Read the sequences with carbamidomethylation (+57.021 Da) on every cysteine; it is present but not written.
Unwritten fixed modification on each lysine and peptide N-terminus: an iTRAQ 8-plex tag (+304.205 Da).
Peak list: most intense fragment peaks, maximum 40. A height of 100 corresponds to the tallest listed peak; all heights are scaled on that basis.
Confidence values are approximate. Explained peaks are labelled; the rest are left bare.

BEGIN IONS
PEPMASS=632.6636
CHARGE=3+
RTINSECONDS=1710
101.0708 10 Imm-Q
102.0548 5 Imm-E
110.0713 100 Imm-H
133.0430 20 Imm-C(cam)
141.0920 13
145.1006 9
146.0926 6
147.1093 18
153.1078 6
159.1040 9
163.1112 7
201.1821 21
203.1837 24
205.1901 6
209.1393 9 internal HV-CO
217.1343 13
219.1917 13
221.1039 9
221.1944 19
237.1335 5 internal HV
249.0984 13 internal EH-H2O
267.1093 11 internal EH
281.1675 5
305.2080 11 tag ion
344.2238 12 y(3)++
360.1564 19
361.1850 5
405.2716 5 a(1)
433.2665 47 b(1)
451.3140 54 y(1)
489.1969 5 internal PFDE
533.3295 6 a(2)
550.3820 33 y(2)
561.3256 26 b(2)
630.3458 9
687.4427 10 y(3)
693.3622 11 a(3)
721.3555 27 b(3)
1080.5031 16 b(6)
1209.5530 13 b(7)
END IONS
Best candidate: QQCPFDEHVK (firm)
Elemental formula: C69[13C]14H130N22[15N]2O24S; Calculated mass: 1894.9821 Da; Mass error: -6.9 ppm; Matched intensity: 68%; Bond coverage: 7 of 9; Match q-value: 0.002; Neutral mass: 1894.969 Da; Residues whose order the peaks leave open: P4-D6

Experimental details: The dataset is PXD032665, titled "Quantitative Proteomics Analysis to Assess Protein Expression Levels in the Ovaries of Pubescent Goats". Sample species: Capra hircus. Conditions of this sample: strain: Anhui white goat; material: ovary; itraq mix: prepubertal and pubertal ovaries. The digest was prepared with trypsin. MS used: Q Exactive HF.